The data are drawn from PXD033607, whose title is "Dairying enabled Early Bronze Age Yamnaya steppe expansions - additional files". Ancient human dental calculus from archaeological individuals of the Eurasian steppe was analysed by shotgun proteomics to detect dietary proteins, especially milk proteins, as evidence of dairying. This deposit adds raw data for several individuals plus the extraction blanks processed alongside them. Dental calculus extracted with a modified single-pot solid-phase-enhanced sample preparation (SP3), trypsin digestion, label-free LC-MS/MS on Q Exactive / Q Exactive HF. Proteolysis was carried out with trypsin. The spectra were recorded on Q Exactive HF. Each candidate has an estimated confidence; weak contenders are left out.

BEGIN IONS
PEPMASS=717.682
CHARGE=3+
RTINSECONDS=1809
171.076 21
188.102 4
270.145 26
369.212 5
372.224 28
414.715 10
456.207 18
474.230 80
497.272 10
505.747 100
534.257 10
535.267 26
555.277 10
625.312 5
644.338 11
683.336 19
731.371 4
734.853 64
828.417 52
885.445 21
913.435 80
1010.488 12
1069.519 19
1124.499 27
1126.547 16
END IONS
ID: GEP[Oxidation]GVVGAP[Oxidation]GTAGPSGPSGIP[Oxidation]GER
Match confidence: very low, 20%
Alternative assignments: GEP[Oxidation]GVVGAP[Oxidation]GTAGPSGPSGLP[Oxidation]GER - very low, 20%; anything else - low, 60%
Peak identities (best match): 474.230 y4 | 734.853 y16^2+ | 828.417 y8 | 270.145 internal-P[Oxidation]GV | 535.267 y11^2+ | 171.076 internal-P[Oxidation]G | 885.445 y9 | 683.336 b8 | 1069.519 y11 | 456.207 b5 | 1126.547 y12 | 644.338 y6 | 497.272 internal-P[Oxidation]GVVGA | 414.715 y8^2+ | 555.277 b6 | 369.212 internal-P[Oxidation]GVV | 731.371 y7